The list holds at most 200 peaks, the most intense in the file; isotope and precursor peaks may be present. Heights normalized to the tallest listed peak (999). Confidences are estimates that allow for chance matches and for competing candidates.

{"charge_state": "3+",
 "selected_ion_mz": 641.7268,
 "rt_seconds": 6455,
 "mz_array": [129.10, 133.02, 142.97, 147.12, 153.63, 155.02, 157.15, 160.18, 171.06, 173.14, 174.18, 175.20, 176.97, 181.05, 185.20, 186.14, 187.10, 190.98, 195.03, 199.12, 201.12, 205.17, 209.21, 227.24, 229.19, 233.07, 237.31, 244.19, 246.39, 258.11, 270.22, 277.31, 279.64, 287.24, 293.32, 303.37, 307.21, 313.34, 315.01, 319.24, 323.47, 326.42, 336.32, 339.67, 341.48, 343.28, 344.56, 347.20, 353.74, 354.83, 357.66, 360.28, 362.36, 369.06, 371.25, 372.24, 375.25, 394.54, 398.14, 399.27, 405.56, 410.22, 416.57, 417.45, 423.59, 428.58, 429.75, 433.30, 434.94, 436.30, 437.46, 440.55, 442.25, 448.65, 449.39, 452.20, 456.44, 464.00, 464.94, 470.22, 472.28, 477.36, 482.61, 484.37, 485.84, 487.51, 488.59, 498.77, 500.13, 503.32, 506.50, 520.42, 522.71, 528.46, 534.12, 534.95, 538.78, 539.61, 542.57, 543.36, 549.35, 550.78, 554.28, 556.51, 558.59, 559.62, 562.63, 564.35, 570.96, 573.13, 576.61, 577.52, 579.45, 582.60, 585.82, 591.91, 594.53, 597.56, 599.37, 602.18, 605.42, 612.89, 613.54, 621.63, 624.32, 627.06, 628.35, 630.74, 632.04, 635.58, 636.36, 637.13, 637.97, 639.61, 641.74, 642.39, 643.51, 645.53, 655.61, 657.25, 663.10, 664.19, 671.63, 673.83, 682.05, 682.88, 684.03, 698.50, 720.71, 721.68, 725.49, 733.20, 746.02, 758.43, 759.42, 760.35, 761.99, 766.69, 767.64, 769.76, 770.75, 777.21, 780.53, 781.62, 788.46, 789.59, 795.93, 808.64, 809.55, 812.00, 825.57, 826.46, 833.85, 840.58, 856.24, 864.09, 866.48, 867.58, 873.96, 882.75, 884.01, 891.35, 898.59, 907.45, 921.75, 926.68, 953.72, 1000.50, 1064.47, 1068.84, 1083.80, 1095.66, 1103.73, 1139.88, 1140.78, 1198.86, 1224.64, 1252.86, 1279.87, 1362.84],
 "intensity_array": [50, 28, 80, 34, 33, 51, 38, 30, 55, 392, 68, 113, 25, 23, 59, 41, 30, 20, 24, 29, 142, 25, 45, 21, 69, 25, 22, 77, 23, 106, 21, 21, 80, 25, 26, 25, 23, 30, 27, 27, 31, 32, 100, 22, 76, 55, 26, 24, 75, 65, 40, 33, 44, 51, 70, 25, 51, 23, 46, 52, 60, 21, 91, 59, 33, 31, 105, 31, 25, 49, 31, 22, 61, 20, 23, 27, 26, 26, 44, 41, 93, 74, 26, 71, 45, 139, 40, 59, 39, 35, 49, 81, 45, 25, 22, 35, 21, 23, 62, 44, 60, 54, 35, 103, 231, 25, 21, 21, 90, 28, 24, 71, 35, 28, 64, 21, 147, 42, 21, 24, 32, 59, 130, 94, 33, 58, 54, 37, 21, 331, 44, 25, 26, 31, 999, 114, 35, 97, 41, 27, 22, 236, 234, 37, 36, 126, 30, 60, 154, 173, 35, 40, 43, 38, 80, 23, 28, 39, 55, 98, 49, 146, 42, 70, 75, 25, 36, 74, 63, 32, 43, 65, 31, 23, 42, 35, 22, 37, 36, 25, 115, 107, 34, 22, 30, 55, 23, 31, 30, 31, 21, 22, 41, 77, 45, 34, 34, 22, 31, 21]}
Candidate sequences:
#1 AADILIKDLDALLAALKR 99%
PTMs: none
Precursor mass error: +1.1 ppm
Explained intensity: 22%
Residues whose order the peaks leave open: none
Peaks accounted for: 175.20: y1+, 258.11: b3+, 303.37: y2+, 371.25: b4+, 372.24: b4+ M+1, 416.57: y3+, 484.37: b5+, 487.51: y4+, 488.59: y4+ M+1, 534.95: b10++, 542.57: y10++, 558.59: y5+, 559.62: y5+ M+1, 579.45: b6-H2O+, 594.53: y16+++, 597.56: b6+, 627.06: b12++, 664.19: y12++, 671.63: y6+, 720.71: y13++, 725.49: b7+, 766.69: y7-H2O+, 777.21: y14++, 833.85: y15++, 840.58: b8+, 891.35: y16++, 926.68: y17++, 953.72: b9+, 1068.84: b10+, 1083.80: y10+, 1139.88: b11+, 1140.78: b11+ M+1, 1198.86: y11+, 1252.86: b12+

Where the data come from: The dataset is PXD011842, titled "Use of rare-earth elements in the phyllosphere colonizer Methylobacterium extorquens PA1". Biological source: Methylorubrum extorquens PA1. Cells lysed in 8 M urea by sonication, reduced with TCEP, alkylated with iodoacetamide, trypsin-digested, C18-desalted; nanoLC on a 50 cm EASY-Spray C18 column, Orbitrap Fusion DDA top-speed with HCD and ion-trap MS2. Experimental condition: strain: PA1; material: bacterial cells. The protein sample was treated with trypsin for digestion. Fragmentation by HCD; spectra measured on Orbitrap Fusion. Fragment m/z values are accurate only to about 0.5.